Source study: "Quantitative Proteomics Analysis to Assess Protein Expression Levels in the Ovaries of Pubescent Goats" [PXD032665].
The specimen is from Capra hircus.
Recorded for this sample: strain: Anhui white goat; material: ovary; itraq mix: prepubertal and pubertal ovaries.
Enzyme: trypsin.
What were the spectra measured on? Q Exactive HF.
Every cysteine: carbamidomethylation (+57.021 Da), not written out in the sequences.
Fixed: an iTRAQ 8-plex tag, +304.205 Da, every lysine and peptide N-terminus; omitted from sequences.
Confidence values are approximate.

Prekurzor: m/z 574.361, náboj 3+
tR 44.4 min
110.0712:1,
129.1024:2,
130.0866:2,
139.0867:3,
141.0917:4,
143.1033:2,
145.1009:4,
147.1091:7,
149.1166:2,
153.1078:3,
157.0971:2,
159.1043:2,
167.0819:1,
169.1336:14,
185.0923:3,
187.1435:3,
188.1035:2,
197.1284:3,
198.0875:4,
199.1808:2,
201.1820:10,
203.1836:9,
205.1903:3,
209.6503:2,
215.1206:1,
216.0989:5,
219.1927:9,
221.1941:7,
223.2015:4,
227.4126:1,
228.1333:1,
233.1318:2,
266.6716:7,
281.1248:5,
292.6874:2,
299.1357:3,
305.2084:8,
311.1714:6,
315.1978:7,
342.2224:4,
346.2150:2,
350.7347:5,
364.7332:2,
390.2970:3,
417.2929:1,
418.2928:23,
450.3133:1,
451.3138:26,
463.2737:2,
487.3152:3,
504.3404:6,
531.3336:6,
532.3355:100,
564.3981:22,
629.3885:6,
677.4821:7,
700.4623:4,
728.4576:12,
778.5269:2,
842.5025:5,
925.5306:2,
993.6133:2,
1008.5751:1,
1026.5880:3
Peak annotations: y1+ +K 451.3138, y2+ +L 564.3981, y3+ +L 677.4821, y4+ +T 778.5269, y6+ +NT 993.6133, b1+ +L 418.2928, b2+ +N 532.3355, b3+ +P 629.3885, b4+ +V 728.4576, b5+ +N 842.5025, b6-H2O+ 925.5306, b7-H2O+ 1026.5880, a1+ 390.2970, a2+ 504.3404, a4+ 700.4623, internal PV-CO 169.1336, internal PV 197.1284, internal NPV 311.1714, tag ion 305.2084
Rank 1: LNPVNTTLLK
Match confidence: near certain, 99%
Chemical formula: C64[13C]14H137N19[15N]2O21
Calculated mass: 1720.0708 Da
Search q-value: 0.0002
Protein: NDRG family member 3 (NDRG3, A0A8C2SI67)
Location: 277-286
Protein's organism: Capra hircus
Measured neutral mass: 1720.061 Da
Order not fixed by the main ion series: none